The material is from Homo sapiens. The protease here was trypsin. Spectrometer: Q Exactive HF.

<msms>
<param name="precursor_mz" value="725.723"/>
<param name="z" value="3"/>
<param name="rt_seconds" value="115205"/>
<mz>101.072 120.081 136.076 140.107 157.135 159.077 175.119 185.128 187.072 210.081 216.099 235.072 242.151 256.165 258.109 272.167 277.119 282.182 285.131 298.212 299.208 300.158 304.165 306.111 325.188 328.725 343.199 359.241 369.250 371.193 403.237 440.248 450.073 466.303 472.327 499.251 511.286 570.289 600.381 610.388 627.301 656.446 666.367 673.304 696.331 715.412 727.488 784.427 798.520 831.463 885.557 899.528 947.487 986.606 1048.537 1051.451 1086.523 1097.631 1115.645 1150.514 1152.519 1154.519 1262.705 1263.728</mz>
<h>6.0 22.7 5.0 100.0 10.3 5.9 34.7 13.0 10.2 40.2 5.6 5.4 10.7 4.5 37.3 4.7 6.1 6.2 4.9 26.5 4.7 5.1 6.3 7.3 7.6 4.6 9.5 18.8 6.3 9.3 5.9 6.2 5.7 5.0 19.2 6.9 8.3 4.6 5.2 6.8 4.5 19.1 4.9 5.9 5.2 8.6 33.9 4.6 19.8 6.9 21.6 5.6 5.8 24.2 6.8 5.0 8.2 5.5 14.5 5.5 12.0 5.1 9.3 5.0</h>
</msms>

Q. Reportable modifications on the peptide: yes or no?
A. Yes, this peptide carries propionylation on K17 and propionylation on K19.

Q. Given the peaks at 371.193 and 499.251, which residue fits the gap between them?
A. Observed 128.058, residue mass 128.059, matched to glutamine (Q).

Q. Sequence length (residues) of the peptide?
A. 20 residues.

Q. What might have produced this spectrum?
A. ADALQAGASQFETSAAK(+56.03)LK(+56.03)R (confidence 90%)

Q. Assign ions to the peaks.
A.
101.07 immonium Q
120.08 immonium F
157.14 internal-AL-CO
159.08 a2
175.12 y1
185.13 internal-AL
187.07 b2
216.10 internal-SQ
242.15 internal-LQ
256.17 internal-AK(+56.03)
258.11 b3
277.12 internal-FE
298.21 internal-K(+56.03)L
300.16 internal-DAL
328.73 y4++
343.20 a4
359.24 y2
369.25 internal-AK(+56.03)L
371.19 b4
472.33 y3
499.25 b5
570.29 b6
656.45 y4
727.49 y5
798.52 y6
885.56 y7
986.61 y8
1097.63 y9-H2O
1115.65 y9
1262.71 y10

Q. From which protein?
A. Vesicle-associated membrane protein 2 (VAMP2, P63027), residues 67 to 86 (other genes whose proteins hold it: 1).

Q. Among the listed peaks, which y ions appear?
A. y1, y2, y3, y4, y5, y6, y7, y8, y9 and y10.